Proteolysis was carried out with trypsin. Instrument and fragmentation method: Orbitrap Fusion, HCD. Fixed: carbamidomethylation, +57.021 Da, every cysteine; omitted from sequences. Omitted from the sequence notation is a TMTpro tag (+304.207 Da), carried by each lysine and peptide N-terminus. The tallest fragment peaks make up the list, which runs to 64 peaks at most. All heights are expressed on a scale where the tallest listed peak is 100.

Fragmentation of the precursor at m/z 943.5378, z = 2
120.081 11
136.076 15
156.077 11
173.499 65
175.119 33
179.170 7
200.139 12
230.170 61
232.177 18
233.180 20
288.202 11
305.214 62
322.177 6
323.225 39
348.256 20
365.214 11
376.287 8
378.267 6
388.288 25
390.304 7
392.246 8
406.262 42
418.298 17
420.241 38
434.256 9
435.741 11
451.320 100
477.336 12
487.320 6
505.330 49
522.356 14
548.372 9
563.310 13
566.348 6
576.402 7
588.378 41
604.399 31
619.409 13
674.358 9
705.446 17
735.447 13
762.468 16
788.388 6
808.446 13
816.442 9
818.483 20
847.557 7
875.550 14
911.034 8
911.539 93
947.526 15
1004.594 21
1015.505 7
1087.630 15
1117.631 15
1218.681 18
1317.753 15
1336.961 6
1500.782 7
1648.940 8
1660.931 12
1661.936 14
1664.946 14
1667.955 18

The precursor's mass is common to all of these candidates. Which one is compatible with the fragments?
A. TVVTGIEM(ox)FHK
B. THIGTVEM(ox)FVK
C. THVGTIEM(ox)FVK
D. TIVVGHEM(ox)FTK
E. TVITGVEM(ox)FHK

A, namely TVVTGIEM(ox)FHK. Matched ions (b and y): 10 for A, 2 for B, 2 for C, 2 for D and 7 for E.

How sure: very high, 99%
Ions assigned:
- 120.081: immonium F
- 305.214: tag ion
- 378.267: a1
- 406.262: b1
- 451.320: y1
- 477.336: a2
- 487.320: b2-18
- 505.330: b2
- 576.402: a3
- 588.378: y2
- 604.399: b3
- 705.446: b4
- 735.447: y3
- 762.468: b5
- 818.483: y4-64
- 847.557: a6
- 875.550: b6
- 911.539: precursor-64^2
- 947.526: y5-64
- 1004.594: b7
- 1087.630: b8-64
- 1117.631: y7-64
- 1218.681: y8-64
- 1317.753: y9-64